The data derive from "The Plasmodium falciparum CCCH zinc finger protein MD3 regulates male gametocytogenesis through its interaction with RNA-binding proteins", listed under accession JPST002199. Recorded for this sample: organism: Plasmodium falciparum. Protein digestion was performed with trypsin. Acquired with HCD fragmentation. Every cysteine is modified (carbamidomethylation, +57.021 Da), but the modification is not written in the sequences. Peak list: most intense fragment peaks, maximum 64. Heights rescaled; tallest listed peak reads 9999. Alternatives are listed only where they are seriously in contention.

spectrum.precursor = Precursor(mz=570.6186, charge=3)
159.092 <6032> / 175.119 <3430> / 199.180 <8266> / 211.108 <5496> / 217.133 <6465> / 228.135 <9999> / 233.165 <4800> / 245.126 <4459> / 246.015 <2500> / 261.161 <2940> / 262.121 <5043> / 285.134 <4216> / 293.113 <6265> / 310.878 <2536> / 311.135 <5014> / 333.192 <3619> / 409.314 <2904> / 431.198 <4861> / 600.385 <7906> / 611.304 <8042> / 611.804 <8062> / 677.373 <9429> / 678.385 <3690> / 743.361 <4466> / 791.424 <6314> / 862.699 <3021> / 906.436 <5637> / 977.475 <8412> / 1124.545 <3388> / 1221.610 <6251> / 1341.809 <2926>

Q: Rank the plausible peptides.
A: VQFNPFADNPNYRK - secure, 99%

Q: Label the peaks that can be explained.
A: 211.108: b2-NH3 | 228.135: b2 | 611.304: y10++ | 611.804: y10++ isotope | 677.373: y5 | 791.424: y6 | 906.436: y7 | 977.475: y8 | 1124.545: y9 | 1221.610: y10

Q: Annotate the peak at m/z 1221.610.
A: m/z 1221.610 is identified as y10, representing the last 10 residues (PFADNPNYRK), charge 1+.

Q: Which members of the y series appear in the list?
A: y5, y6, y7, y8, y9 and y10.

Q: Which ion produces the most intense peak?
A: Peak m/z 228.135 -> b2: the first 2 residues (VQ), charge 1+.

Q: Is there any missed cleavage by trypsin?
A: The sequence shows 1: after R13.